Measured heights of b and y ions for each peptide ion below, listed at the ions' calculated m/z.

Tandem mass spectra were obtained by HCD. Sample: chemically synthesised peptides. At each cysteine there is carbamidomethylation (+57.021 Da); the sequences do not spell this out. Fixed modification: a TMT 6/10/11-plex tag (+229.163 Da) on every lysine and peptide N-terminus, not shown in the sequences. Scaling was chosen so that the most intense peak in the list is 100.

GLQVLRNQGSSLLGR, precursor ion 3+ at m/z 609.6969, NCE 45
175.119 | 68% "y1"
232.140 | 17% "y2"
287.192 | 22% "b1"
345.224 | 14% "y3"
400.276 | 41% "b2"
448.798 | 7% "b6^2"
458.309 | 10% "y4"
505.819 | 6% "b7^2"
528.334 | 100% "b3"
545.341 | 11% "y5"
569.848 | 4% "b8^2"
598.359 | 9% "b9^2"
627.403 | 58% "b4"
632.373 | 14% "y6"
641.875 | 17% "b10^2"
650.378 | 3% "y12^2"
685.391 | 29% "b11^2"
689.394 | 30% "y7"
740.487 | 17% "b5"
741.933 | 5% "b12^2"
817.453 | 14% "y8"
826.986 | 6% "b14^2"
931.496 | 31% "y9"
1282.743 | 9% "b10"
1299.749 | 5% "y12"

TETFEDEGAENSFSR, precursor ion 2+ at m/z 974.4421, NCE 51
175.119 | 89% "y1"
262.151 | 21% "y2"
331.218 | 77% "b1"
409.219 | 10% "y3"
460.260 | 100% "b2"
496.251 | 10% "y4"
561.308 | 69% "b3"
610.294 | 11% "y5"
708.377 | 28% "b4"
739.337 | 2% "y6"
837.419 | 16% "b5"
867.396 | 4% "y8"
952.446 | 33% "b6"
996.438 | 3% "y9"
1081.489 | 4% "b7"
1138.510 | 3% "b8"

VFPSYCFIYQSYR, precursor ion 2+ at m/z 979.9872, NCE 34
175.119 | 21% "y1"
329.239 | 100% "b1"
338.182 | 3% "y2"
425.214 | 5% "y3"
476.307 | 76% "b2"
553.273 | 3% "y4"
660.392 | 4% "b4"
716.336 | 9% "y5"
742.337 | 4% "y11^2"
815.872 | 8% "y12^2"
823.455 | 9% "b5"
976.489 | 8% "y7"
983.486 | 6% "b6"
1136.519 | 7% "y8"
1243.638 | 7% "b8"
1386.615 | 5% "y10"
1483.667 | 34% "y11"
1630.736 | 16% "y12"

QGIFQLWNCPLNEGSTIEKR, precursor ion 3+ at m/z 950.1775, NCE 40
120.081 | 25% "imm F"
175.119 | 23% "y1"
266.692 | 10% "y2^2"
358.229 | 34% "b1"
415.250 | 42% "b2"
481.795 | 2% "y6^2"
510.306 | 6% "y7^2"
528.334 | 72% "b3"
532.377 | 26% "y2"
631.849 | 3% "y9^2"
661.419 | 4% "y3"
675.403 | 47% "b4"
736.917 | 10% "y11^2"
774.503 | 5% "y4"
803.461 | 100% "b5"
816.932 | 3% "y12^2"
875.551 | 3% "y5"
916.545 | 57% "b6"
962.583 | 3% "y6"
1019.605 | 20% "y7"
1102.625 | 7% "b7"
1148.647 | 10% "y8"
1216.668 | 8% "b8"
1262.690 | 12% "y9"
1375.774 | 4% "y10"
1472.827 | 14% "y11"
1746.901 | 4% "y13"

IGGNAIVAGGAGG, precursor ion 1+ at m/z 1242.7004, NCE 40
133.061 | 1% "y2"
343.254 | 29% "b1"
400.276 | 14% "b2"
457.297 | 17% "b3"
571.340 | 100% "b4"
642.377 | 78% "b5"
755.461 | 26% "b6"
854.530 | 7% "b7"
925.567 | 2% "b8"
982.588 | 1% "b9"